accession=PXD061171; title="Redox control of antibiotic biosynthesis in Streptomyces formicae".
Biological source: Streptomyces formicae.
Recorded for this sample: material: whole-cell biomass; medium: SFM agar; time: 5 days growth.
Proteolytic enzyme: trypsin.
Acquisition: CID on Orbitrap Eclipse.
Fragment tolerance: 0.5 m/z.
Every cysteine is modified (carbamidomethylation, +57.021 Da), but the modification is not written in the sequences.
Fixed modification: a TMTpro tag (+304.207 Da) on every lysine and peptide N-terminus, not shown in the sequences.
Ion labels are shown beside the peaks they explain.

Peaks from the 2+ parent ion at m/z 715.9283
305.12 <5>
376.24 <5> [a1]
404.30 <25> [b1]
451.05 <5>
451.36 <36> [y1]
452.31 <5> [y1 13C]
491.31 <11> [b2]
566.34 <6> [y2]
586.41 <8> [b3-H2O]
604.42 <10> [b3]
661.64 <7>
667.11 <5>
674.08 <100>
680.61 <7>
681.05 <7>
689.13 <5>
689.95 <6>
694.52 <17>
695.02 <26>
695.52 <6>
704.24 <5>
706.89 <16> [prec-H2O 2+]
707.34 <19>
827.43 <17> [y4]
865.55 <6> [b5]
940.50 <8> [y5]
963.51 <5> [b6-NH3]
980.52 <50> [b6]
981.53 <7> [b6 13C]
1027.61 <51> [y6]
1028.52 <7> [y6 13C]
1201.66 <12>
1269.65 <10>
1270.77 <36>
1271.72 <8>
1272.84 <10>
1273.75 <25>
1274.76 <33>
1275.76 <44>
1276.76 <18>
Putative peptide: VSINFDK
P(correct): 0.98
Alternatives: none
Share of listed intensity explained: 40%; Bond coverage: 5 of 6; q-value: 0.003; Protein match: Putative lipoprotein (KY5_5078, A0A291QF03); Measured neutral mass: 1429.842 Da; Order not shown by the fragments: N4-F5